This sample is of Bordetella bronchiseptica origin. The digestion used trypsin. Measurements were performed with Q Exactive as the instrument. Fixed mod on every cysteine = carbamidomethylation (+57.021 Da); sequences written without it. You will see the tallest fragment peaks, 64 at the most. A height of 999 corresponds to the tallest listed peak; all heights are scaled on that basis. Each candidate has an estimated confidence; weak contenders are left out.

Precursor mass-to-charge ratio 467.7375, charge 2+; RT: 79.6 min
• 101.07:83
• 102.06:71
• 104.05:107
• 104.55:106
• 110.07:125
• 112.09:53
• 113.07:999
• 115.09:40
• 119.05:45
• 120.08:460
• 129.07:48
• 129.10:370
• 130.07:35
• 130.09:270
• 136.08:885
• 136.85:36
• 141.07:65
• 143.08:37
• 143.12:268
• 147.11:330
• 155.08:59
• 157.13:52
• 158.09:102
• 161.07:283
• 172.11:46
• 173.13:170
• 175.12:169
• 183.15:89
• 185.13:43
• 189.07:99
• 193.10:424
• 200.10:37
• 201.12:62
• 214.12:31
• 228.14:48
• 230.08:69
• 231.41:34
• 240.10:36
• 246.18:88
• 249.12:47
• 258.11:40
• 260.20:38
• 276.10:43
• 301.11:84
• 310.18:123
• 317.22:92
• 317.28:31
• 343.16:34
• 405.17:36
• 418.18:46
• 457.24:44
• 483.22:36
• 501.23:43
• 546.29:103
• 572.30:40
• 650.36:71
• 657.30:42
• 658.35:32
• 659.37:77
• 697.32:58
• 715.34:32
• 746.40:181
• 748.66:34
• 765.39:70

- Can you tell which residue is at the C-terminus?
  It is lysine (K).

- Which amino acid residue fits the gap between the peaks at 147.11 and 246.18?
  A gap of 99.07 fits valine (V), residue mass 99.07.

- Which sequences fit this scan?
  GMSLNDAVK - very strong, 99%

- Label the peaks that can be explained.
  m/z 104.05: imm M
m/z 129.10: y1-H2O
m/z 130.09: y1-NH3
m/z 147.11: y1
m/z 161.07: a2
m/z 189.07: b2
m/z 246.18: y2
m/z 276.10: b3
m/z 301.11: NDA internal
m/z 317.22: y3
m/z 343.16: LND internal
m/z 546.29: y5
m/z 659.37: y6
m/z 746.40: y7

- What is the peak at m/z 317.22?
  m/z: 317.22 | Ion: y3 | Description: the last 3 residues (AVK), charge 1+